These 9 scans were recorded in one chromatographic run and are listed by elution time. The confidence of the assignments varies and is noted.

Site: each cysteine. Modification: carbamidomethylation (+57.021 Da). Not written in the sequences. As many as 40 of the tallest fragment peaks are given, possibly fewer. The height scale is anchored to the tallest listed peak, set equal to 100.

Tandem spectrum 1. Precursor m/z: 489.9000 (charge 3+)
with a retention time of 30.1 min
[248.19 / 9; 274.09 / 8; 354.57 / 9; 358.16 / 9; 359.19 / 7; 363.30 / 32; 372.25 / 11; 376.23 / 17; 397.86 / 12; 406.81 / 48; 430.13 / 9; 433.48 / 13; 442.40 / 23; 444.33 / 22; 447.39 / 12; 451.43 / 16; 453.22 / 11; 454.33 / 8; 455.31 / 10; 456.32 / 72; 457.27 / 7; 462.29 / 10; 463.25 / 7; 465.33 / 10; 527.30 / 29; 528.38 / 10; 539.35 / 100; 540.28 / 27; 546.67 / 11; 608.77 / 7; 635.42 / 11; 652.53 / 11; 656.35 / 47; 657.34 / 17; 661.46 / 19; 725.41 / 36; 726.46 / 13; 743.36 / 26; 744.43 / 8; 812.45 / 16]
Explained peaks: y2+ (248.19) | y3+ (376.23) | y4+ (539.35) | y5+ (725.41) | y6+ (812.45) | y6++ (406.81) | b4+ (456.32) | b5+ (527.30) | b6+ (656.35) | b7+ (743.36) | b7++ (372.25) | b8++ (465.33) | b9++ (546.67) | b11++ (661.46) | y6-H2O++ (397.86) | b11-H2O++ (652.53) | y5++ or b7-H2O++ (363.30) | b4+ isotope (457.27) | b5+ isotope (528.38) | y4+ isotope (540.28) | b6+ isotope (657.34) | y5+ isotope (726.46) | b7+ isotope (744.43)
Rank 1: SRTE(-h2o)AESWYQTK (0.30) / SRT(-h2o)EAESWYQTK (0.25) / S(-h2o)RTEAESWYQTK (0.25) / SRTEAE(-h2o)SWYQTK (0.10)
Too few site-determining ions to place the modification firmly.

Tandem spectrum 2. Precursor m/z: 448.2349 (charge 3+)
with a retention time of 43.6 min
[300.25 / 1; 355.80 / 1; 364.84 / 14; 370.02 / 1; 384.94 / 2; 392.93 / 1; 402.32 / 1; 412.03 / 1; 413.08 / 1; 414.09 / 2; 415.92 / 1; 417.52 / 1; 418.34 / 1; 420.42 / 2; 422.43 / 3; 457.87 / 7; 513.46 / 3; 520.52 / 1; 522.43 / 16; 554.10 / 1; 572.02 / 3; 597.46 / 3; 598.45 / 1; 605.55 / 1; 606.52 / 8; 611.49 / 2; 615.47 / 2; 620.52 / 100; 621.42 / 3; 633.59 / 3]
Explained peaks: y8++ (457.87) | y9++ (522.43) | y10++ (572.02) | y11++ (606.52) | y9-H2O++ (513.46) | y6++ or b7++ (364.84)
Rank 1: MS(-h2o)VEADINGLRR (0.80) / MSVE(-h2o)ADINGLRR (0.05)
Too few site-determining ions to place the modification firmly.

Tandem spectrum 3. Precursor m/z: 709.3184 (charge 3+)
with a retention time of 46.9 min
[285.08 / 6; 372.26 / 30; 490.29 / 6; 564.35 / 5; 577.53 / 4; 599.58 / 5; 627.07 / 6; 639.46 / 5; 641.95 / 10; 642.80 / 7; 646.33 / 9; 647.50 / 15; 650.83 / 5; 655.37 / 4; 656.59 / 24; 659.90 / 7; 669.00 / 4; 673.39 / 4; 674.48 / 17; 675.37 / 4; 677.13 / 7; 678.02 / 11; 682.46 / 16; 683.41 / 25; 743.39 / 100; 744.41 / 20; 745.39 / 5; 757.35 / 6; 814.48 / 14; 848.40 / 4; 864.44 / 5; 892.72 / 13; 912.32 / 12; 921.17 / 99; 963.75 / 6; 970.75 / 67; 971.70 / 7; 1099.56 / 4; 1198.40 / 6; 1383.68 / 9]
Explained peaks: y4+ (490.29) | y6+ (646.33) | y7+ (743.39) | y7++ (372.26) | y8+ (814.48) | y12++ (650.83) | y14++ (757.35) | y16++ (864.44) | y17++ (892.72) | y18++ (921.17) | y19++ (970.75) | b3+ (285.08) | b13++ (656.59) | b14+ (1383.68) | y12-H2O++ (641.95) | b14-H2O++ (683.41) | y7+ isotope (744.41)
Rank 1: GQVGGDVNVEM(ox)DAAPGVDLSR and an aluminium ion in place of three protons (+23.958 Da), position not fixed by the fragments (0.90)

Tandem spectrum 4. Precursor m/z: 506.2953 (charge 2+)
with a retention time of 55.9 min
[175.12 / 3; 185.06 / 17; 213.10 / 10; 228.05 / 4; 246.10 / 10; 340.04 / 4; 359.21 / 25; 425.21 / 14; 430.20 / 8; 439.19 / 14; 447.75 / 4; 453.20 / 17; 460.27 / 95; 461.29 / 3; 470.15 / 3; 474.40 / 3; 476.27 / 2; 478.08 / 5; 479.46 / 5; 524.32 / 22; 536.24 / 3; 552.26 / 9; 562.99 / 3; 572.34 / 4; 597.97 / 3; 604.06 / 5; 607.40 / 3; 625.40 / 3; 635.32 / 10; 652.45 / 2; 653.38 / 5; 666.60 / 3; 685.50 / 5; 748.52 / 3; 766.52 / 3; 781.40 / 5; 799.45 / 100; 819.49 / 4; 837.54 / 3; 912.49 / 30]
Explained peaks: y1+ (175.12) | y2+ (246.10) | y3+ (359.21) | y4+ (460.27) | y7+ (799.45) | y8+ (912.49) | b2+ (213.10) | b4+ (439.19) | b5+ (552.26) | b6+ (653.38) | b7+ (766.52) | b8+ (837.54) | y2-H2O+ (228.05) | y7-H2O+ (781.40) | b6-H2O+ (635.32) | b7-H2O+ (748.52) | b8-H2O+ (819.49) | a2+ (185.06) | a5+ (524.32) | a6+ (625.40) | y4+ isotope (461.29)
Rank 1: VLD(-h2o)ELTLAR (0.50) / VLDE(-h2o)LTLAR (0.40)
Too few site-determining ions to place the modification firmly.

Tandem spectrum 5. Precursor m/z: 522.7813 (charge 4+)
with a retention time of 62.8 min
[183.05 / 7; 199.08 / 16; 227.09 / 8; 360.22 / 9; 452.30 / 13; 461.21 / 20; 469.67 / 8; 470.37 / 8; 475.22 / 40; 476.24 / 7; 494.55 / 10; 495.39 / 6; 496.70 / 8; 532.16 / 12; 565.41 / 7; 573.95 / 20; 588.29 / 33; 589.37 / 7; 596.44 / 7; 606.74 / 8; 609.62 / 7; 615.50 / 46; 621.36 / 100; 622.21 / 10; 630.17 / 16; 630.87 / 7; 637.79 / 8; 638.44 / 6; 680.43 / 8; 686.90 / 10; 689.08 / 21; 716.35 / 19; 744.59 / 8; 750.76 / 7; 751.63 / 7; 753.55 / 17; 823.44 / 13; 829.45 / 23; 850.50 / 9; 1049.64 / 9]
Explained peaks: y3+ (360.22) | y4+ (475.22) | y5+ (588.29) | y6+ (716.35) | y7+ (829.45) | y13++ (753.55) | b2+ (227.09) | b5+ (470.37) | b8+ (850.50) | b9++ (461.21) | b10+ (1049.64) | b11++ (573.95) | b12++ (630.17) | b13++ (686.90) | b14++ (750.76) | y13-H2O++ (744.59) | b6-H2O+ (565.41) | b12-H2O++ (621.36) | a2+ (199.08) | b5-H2O+ or b9-H2O++ (452.30) | y4+ isotope (476.24) | y5+ isotope (589.37)
Rank 1: IIAATIENAQPILQIDNAR with an aluminium ion in place of three protons (+23.958 Da) (unlocalised) (0.90)

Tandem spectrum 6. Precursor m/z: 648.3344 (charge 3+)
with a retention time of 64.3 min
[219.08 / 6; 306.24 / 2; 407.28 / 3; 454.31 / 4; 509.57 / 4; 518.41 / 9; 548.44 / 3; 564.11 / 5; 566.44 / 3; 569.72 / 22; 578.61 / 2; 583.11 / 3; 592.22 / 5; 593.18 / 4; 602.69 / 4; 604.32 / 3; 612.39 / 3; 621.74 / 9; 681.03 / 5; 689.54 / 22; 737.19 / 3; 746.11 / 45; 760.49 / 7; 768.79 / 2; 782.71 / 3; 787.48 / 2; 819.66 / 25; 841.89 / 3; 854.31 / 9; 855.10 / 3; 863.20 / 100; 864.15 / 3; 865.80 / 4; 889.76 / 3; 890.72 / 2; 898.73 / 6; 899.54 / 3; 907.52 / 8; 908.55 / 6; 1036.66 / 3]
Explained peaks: y6+ (760.49) | y7+ (907.52) | y11++ (689.54) | y12++ (746.11) | y13++ (819.66) | y14++ (863.20) | y15++ (898.73) | b2+ (219.08) | b3+ (306.24) | b5+ (566.44) | b9+ (1036.66) | y14-H2O++ (854.31) | y14-H2O+++ (569.72) | b5-H2O+ (548.44) | y4+ or y8++ (518.41)
Rank 1: FASFIDKVQFLEQQ(deam)NK (0.40) / FASFIDKVQFLEQ(deam)QNK (0.40) / FASFIDKVQFLEQQN(deam)K (0.15)
Too few site-determining ions to place the modification firmly.

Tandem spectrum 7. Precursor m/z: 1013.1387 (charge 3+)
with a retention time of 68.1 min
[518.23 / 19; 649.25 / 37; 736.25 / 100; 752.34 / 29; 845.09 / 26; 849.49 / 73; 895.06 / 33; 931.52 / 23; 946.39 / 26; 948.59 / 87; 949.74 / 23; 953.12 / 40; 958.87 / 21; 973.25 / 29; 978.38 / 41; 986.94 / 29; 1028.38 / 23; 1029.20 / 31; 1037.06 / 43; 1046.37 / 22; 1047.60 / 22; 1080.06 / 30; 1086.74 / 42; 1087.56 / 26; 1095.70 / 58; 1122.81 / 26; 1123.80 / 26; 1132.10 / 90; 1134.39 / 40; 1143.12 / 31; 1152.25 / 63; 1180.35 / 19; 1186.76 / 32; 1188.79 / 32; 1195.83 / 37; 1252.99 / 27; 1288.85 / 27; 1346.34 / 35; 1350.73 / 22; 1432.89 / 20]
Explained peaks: none
Rank 1: unknown

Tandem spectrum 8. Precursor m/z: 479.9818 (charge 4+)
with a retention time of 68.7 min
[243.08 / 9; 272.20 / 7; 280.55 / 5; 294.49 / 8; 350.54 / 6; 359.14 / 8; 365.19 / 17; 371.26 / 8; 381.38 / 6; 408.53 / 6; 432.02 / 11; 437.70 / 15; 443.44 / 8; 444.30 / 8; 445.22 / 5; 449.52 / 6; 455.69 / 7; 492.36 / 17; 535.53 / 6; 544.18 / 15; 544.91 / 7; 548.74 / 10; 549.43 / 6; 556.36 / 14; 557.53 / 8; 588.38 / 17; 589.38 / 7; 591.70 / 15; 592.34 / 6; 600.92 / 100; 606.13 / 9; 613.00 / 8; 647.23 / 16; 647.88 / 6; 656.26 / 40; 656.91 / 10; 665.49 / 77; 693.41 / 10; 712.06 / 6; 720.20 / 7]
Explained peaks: y3+ (365.19) | y5+ (606.13) | y6+ (693.41) | y9++ (544.18) | y10++ (600.92) | y11++ (665.49) | b8++ (492.36) | b9++ (548.74) | b10++ (613.00) | b11++ (656.26) | b5+ or y5-H2O+ (588.38)
Rank 1: TMQNLEIELQSQLSMK with an aluminium ion in place of three protons (+23.958 Da); the site is not settled (0.40)

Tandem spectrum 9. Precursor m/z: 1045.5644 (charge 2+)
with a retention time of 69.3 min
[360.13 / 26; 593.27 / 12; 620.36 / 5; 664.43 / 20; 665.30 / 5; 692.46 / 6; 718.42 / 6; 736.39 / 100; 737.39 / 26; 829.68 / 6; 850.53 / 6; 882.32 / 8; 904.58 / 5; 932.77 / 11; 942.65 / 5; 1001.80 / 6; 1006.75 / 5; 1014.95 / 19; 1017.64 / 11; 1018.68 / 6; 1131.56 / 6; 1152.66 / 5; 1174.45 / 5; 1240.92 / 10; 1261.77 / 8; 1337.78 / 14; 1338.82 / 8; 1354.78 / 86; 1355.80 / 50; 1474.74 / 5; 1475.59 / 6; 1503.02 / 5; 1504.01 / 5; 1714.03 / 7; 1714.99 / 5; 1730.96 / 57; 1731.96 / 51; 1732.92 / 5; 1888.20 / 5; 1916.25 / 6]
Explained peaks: y3+ (360.13) | y7+ (829.68) | y8+ (942.65) | y11+ (1240.92) | y12+ (1354.78) | y16++ (882.32) | y17++ (932.77) | b7+ (736.39) | b8+ (850.53) | b12+ (1261.77) | b14+ (1503.02) | b16+ (1730.96) | b18+ (1916.25) | y10-NH3+ (1152.66) | y12-NH3+ (1337.78) | b7-H2O+ (718.42) | b9-NH3+ (904.58) | b10-H2O+ (1017.64) | b11-NH3+ (1131.56) | b16-NH3+ (1714.03) | a18+ (1888.20) | b7+ isotope (737.39) | y12-NH3+ isotope (1338.82) | y12+ isotope (1355.80) | b14+ isotope (1504.01) | b16-NH3+ isotope (1714.99) | b16+ isotope (1731.96)
Rank 1: ILTATVDNANILLQIDNAR with a sodium ion in place of a proton (+21.982 Da); the site is not settled (0.90)

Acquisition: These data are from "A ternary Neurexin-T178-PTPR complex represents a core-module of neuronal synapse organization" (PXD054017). Organisms in this study: Mus musculus and Rattus norvegicus. The sample: material: brain membrane fraction; genotype: HA-NLGN1 knock-in; treatment: affinity purification with anti-HA-NLGN1; method: Orbitrap Elite, CID top10. Digested with trypsin. Fragments were measured at unit resolution, so match them within 0.5 m/z.